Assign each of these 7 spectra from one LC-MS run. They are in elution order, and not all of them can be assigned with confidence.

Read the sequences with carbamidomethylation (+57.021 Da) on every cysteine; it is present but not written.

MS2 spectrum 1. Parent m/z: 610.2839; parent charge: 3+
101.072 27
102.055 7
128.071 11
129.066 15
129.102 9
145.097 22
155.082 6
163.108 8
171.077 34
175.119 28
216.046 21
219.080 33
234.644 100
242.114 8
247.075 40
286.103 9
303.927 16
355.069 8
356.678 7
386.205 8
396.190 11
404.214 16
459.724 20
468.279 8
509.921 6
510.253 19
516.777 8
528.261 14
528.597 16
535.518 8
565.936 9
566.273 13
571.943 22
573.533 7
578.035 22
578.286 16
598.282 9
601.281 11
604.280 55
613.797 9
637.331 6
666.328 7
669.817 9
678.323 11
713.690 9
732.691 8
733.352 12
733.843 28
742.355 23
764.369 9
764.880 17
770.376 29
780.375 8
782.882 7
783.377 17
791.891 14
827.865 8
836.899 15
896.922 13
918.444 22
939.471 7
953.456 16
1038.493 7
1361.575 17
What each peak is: Imm-Q (101.072), Imm-E (102.055), y(1) (175.119), a(2) (219.080), y(3)²⁺ (234.644), b(2) (247.075), y(5)²⁺ (356.678), y(3) (468.279), y(12)³⁺ (528.261), y(12)³⁺ 13C (528.597), y(4)-NH3 (566.273), y(13)³⁺ (571.943), p-H2O³⁺ (604.280), y(9)²⁺ (613.797), y(10)-NH3²⁺ (669.817), y(10)²⁺ (678.323), y(11)-H2O²⁺ (733.352), y(11)-NH3²⁺ (733.843), y(11)²⁺ (742.355), y(12)-H2O²⁺ (782.882), y(12)-NH3²⁺ (783.377), y(12)²⁺ (791.891), b(13)²⁺ (827.865), b(11) (1361.575)
Top hit: DMVQETQREEDHRR (99%)
Taxon: Mus musculus; Measured neutral mass: 1827.830 Da; Stretches of unproven order: T6-E9, E10-D11, H12-R13

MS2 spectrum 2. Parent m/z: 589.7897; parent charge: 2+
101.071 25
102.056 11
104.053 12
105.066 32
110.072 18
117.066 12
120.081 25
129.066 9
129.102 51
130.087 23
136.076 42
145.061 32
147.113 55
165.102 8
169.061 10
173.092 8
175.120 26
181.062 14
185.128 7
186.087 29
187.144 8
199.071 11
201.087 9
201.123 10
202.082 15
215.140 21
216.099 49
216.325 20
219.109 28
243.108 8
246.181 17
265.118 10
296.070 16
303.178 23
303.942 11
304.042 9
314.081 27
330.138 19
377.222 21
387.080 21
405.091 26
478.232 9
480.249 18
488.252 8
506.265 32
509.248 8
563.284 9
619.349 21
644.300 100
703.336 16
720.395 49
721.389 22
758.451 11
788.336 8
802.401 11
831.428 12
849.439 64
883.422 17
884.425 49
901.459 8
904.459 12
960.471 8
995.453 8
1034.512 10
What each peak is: Imm-Q (101.071), Imm-E (102.056), Imm-M (104.053), a(2) (117.066), y(1)-H2O (129.102), y(1)-NH3 (130.087), b(2) (145.061), y(1) (147.113), b(3) (202.082), GGQ internal (243.108), y(2) (246.181), b(4) (330.138), y(3) (377.222), y(8)-H2O²⁺ (480.249), y(4)-H2O (488.252), y(4) (506.265), y(9)-NH3²⁺ (509.248), y(5) (619.349), y(6) (720.395), y(7)-H2O (831.428), y(7) (849.439), y(8)-NH3 (960.471), y(9) (1034.512)
Top hit: SGGQETIEMVK (99%)
Taxon: Mus musculus; Measured neutral mass: 1177.565 Da; Stretches of unproven order: S1-G2

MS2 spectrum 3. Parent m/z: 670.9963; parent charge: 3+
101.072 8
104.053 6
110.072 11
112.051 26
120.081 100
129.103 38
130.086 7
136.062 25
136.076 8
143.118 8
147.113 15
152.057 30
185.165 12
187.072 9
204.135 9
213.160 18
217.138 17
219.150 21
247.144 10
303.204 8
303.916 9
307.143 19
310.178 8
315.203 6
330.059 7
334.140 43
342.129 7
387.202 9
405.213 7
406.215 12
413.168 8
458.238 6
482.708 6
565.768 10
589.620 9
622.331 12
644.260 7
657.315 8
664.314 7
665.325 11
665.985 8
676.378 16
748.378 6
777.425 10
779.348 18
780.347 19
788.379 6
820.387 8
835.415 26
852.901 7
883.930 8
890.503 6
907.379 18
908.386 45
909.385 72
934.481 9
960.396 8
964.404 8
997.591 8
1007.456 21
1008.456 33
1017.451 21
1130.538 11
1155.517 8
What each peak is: Imm-M (104.053), y(1)-H2O (129.103), y(1)-NH3 (130.086), y(1) (147.113), y(2) (204.135), a(2) (217.138), y(3) (303.204), b(8)²⁺ (482.708), y(16)³⁺ (589.620), p-NH3³⁺ (665.325), y(7) (748.378), b(14)-H2O²⁺ (788.379), y(8) (835.415), y(16)²⁺ (883.930), y(9) (934.481), b(8) (964.404)
Top hit: MLKAEM(ox)EDLVSSKDDVGK (85%)
Taxon: Mus musculus; Measured neutral mass: 2009.967 Da; Stretches of unproven order: M1-L2, K3-D8, S12-D15

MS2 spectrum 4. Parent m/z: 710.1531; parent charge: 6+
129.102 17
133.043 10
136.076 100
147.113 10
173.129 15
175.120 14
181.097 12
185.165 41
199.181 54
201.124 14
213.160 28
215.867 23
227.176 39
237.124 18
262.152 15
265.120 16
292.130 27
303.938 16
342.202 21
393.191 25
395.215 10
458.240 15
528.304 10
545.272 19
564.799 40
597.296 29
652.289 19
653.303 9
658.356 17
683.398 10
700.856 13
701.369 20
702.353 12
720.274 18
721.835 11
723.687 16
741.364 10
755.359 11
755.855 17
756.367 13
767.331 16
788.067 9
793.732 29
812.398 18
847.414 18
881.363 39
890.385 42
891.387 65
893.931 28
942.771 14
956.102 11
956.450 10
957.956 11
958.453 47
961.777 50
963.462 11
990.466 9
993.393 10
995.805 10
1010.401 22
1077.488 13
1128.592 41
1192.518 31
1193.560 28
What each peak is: Imm-C(cam) (133.043), Imm-Y (136.076), y(1) (175.120), y(2) (262.152), y(3) (393.191), b(3) (395.215), y(5) (652.289), b(18)³⁺ (723.687), b(20)³⁺ (793.732), y(7) (881.363), b(24)³⁺ (942.771), b(25)³⁺ (961.777), y(8) (1010.401)
Top hit: TRHPEMLLRPENCPAQHTPICGDDGVTYENDCVMSR (90%)
Taxon: Mus musculus; Measured neutral mass: 4254.875 Da; Stretches of unproven order: T1-H3, P4-T18, P19-I20, C21-D24, V26-Y28, N30-D31, C32-V33

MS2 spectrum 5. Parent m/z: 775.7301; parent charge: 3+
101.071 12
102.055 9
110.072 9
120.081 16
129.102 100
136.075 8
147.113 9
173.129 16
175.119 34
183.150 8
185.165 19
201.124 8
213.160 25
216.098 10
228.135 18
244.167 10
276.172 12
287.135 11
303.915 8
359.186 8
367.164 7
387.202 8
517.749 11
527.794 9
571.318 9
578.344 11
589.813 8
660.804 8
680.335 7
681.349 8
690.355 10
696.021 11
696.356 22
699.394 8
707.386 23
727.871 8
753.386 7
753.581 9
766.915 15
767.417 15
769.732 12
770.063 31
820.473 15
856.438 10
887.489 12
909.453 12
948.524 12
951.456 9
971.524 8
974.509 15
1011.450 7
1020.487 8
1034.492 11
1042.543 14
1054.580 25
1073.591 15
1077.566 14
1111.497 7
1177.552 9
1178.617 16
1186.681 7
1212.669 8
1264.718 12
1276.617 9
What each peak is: Imm-Q (101.071), Imm-E (102.055), Imm-H (110.072), Imm-F (120.081), y(1) (175.119), b(3)-H2O (359.186), b(9)²⁺ (517.749), y(4) (578.344), y(9)²⁺ (589.813), b(12)-H2O²⁺ (680.335), y(5)-NH3 (690.355), y(17)³⁺ (696.021), y(17)³⁺ 13C (696.356), y(5) (707.386), p-H2O³⁺ (769.732), p-NH3³⁺ (770.063), y(6) (820.473), y(7) (948.524), b(9) (1034.492), y(8) (1077.566), y(9) (1178.617)
Top hit: (pyro)-QKHTQAVEELTEQLEQFKR (90%)
Taxon: Mus musculus; Measured neutral mass: 2324.168 Da; Stretches of unproven order: Q1-K2, H3-E9, Q16-K18

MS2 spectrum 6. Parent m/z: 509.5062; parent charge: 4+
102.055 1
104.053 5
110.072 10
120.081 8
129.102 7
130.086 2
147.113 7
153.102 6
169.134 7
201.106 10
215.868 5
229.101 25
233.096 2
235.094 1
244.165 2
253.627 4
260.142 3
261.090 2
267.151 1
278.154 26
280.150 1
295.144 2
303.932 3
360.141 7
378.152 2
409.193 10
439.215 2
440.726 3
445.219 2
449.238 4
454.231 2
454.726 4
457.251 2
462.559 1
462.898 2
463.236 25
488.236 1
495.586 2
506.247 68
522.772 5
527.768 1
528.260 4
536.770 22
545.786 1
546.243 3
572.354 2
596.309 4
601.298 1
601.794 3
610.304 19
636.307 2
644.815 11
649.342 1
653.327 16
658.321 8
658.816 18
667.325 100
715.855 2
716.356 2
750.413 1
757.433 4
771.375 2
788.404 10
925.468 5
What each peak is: Imm-M (104.053), Imm-H (110.072), Imm-F (120.081), y(1)-H2O (129.102), y(1)-NH3 (130.086), y(1) (147.113), PM-CO internal (201.106), PM internal (229.101), y(4)²⁺ (253.627), y(2)-H2O (260.142), FF-CO internal (267.151), y(2) (278.154), FF internal (295.144), PMM internal (360.141), y(3) (409.193), b(11)³⁺ (445.219), y(11)³⁺ (454.231), b(8)-NH3²⁺ (454.726), b(8)²⁺ (463.236), y(4)-H2O (488.236), y(4) (506.247), b(9)-H2O²⁺ (527.768), b(9)-NH3²⁺ (528.260), b(9)²⁺ (536.770), HFFN internal (546.243), b(10)-H2O²⁺ (601.298), b(10)-NH3²⁺ (601.794), b(10)²⁺ (610.304), b(11)-H2O²⁺ (658.321), b(11)-NH3²⁺ (658.816), b(11)²⁺ (667.325), b(12)²⁺ (715.855), b(12)²⁺ 13C (716.356), b(7)-NH3 (771.375), b(7) (788.404), b(8) (925.468)
Top hit: QDRFAGLHFFNPVPMMK (99%)
Taxon: Mus musculus; Measured neutral mass: 2033.996 Da; Stretches of unproven order: Q1-G6

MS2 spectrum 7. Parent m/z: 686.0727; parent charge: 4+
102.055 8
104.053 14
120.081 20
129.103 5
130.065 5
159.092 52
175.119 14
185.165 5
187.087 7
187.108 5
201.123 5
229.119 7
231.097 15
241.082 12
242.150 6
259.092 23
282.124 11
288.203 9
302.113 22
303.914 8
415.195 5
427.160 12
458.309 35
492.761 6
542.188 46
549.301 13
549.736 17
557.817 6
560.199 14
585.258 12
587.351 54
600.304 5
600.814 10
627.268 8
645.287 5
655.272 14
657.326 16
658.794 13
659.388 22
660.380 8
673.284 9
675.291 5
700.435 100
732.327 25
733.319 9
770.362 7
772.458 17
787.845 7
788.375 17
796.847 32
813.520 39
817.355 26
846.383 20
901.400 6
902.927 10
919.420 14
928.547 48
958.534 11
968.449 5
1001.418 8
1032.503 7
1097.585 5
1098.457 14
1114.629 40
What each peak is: Imm-E (102.055), Imm-M (104.053), Imm-F (120.081), Imm-W (159.092), y(1) (175.119), b(2) (187.108), y(4) (600.304), y(5) (657.326), b(8) (675.291), b(9)-H2O (770.362), b(9) (788.375), y(6) (817.355), y(15)-H2O²⁺ (968.449)
Top hit: VSDTGSAGLM(ox)LVEFFAPWCGHCKR (80%) or VSDTGSAGLMLVEFFAPW(ox)CGHCKR (5%)
Positional isomers that this scan does not fully resolve.
Taxon: Mus musculus; Measured neutral mass: 2740.262 Da
Probable second peptide in the scan: EEWDIIEGLIR, 2+, precursor 686.86. Ions: b(2) (259.092), y(2) (288.203), y(4) (458.309), b(4) (560.199), y(5) (587.351), b(5) (673.284), y(6) (700.435), y(7) (813.520), y(8) (928.547), y(9) (1114.629)

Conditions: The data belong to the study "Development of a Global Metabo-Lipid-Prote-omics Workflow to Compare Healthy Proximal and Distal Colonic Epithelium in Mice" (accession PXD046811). Species of origin: Mus musculus. MTBE/MeOH/NH4Cl extraction; protein pellet lysed in urea, reduced, alkylated, trypsin digested, C18 desalted; nanoLC Q Exactive HF-X, DDA, positive mode. The enzyme used for digestion was trypsin. MS2 spectra: HCD, acquired on Q Exactive HF-X.